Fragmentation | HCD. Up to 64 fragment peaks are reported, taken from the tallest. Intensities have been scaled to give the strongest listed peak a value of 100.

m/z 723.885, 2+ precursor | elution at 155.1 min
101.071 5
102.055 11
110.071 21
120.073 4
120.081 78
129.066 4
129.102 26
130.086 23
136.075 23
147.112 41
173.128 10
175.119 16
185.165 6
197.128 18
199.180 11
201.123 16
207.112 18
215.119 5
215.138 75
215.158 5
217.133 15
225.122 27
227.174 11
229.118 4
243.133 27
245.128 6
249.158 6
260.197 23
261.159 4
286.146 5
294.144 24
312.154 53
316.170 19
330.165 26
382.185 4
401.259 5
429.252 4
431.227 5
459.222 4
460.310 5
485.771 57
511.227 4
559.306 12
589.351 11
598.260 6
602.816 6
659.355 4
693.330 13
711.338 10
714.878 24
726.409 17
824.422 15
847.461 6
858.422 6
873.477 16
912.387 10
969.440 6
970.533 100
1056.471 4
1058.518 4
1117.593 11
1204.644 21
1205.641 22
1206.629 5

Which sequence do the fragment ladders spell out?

The precursor m/z of 723.885 at charge 2+ translates to a neutral mass of 1445.755 Da.

We read the y series from the C-terminus, starting from water plus a proton (19.018):
y1 147.112: +128.094 = K
y2 260.197: +113.085 = L/I
y4 460.310: +200.113 = a gap that may be L/I + S, or T + V (this step gives no order)
y5 589.351: +129.041 = E
y6 726.409: +137.058 = H
y7 873.477: +147.068 = F
y8 970.533: +97.056 = P
y9 1117.593: +147.060 = F
y10 1204.644: +87.051 = S
Mass difference, last y ion to MH+: 242.12 = a gap that may be E + L/I, or K + N, or N + Q (this step gives no order)

The b ladder begins at 1.007 (a proton) and is read from the N-terminus:
b2 243.133: +242.126 = a gap that may be E + L/I, or K + N (this step gives no order)
b3 330.165: +87.032 = S
b ion 858.422: +528.257 = a stretch of undetermined residues

Together the steps give [242.126]SFPFHE[200.113]LK, with each open stretch written as its mass. Any L could be I.

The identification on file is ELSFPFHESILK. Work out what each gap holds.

- EL: calculated 242.127, observed 242.126
- SI: calculated 200.116, observed 200.113
The whole peptide comes to 1445.755 Da, against 1445.755 measured.

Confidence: 0.99
What each peak is: {"102.06": "a1", "110.07": "imm(H)", "120.08": "imm(F)", "129.10": "y1-H2O", "130.09": "y1-NH3", "147.11": "y1", "173.13": "int. LS-CO", "199.18": "int. IL-CO", "201.12": "int. LS", "215.14": "a2", "217.13": "int. FP-CO", "225.12": "b2-H2O", "227.17": "int. IL", "243.13": "b2", "245.13": "int. FP", "260.20": "y2", "312.15": "b3-H2O", "330.17": "b3", "382.19": "int. PFH", "459.22": "b4-H2O", "460.31": "y4", "485.77": "y8(2+)", "511.23": "int. PFHE", "559.31": "y9(2+)", "589.35": "y5", "598.26": "int. PFHES", "602.82": "y10(2+)", "659.36": "y11(2+)", "714.88": "precursor-H2O(2+)", "726.41": "y6", "858.42": "b7", "873.48": "y7", "969.44": "b8-H2O", "970.53": "y8", "1056.47": "b9-H2O", "1117.59": "y9", "1204.64": "y10", "1205.64": "y10 isotope"}